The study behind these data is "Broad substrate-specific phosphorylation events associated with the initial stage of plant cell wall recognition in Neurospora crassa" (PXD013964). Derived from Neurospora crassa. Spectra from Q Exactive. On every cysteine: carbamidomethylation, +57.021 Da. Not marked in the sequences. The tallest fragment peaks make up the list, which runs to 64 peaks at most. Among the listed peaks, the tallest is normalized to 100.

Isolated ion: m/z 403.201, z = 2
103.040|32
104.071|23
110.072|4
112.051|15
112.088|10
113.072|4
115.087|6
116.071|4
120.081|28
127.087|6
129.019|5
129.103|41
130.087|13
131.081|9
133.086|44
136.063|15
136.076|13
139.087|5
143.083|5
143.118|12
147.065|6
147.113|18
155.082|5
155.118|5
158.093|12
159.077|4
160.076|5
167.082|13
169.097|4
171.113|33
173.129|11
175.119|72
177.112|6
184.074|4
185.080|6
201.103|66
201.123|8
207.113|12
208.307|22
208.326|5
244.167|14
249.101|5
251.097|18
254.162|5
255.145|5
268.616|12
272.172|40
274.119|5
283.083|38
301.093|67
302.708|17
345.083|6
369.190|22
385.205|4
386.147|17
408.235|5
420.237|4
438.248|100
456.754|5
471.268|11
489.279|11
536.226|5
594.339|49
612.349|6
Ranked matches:
1. IGVPS(ph)PR, 0.99
Mods: phosphorylation on S5
Calculated monoisotopic mass: 804.3895 Da
Fragment ions: 438.25 y(4)-H3PO4+; 175.12 y(1)+; 594.34 y(6)-H3PO4+; 272.17 y(2)+; 171.11 b(2)+; 158.09 y(1)-NH3+; 143.12 a(2)+; 268.62 y(4)++; 112.09 imm(R-NH3); 536.23 y(4)+; 254.16 y(2)-H2O+; 255.15 y(2)-NH3+